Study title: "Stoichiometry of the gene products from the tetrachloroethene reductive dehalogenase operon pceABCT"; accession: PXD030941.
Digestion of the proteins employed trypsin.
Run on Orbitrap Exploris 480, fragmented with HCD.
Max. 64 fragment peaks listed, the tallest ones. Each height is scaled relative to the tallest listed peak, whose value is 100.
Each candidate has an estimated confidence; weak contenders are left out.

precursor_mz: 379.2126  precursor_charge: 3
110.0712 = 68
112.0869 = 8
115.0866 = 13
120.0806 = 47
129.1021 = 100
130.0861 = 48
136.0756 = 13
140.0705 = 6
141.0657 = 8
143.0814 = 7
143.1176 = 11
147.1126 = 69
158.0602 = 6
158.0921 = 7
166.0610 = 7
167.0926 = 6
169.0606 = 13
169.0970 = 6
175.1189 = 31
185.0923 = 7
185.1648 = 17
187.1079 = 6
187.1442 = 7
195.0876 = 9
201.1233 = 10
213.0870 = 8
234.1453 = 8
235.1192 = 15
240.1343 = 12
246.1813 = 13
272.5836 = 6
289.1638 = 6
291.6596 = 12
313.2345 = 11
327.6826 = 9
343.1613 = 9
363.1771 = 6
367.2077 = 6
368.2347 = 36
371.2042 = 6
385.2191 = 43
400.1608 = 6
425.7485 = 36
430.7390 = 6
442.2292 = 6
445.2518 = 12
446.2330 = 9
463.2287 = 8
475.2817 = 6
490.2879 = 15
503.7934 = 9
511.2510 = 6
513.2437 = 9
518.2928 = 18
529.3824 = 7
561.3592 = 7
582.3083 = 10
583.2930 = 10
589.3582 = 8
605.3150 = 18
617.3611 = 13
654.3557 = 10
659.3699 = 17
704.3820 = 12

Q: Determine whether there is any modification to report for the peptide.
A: No, none to report.

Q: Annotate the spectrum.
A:
110.07: immonium H
112.09: immonium R-NH3
129.10: y1-H2O
130.09: y1-NH3
147.11: y1
169.06: b2-H2O
246.18: y2
368.23: y6^2+
371.20: DVR internal
425.75: y7^2+
475.28: y8^2+
490.29: VRPH internal
503.79: y9^2+

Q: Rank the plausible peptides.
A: EGVDVRPHVK [very high]

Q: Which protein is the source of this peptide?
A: Pyruvate, phosphate dikinase (GQ588_03370, A0A857DGC1), residues 706 to 715.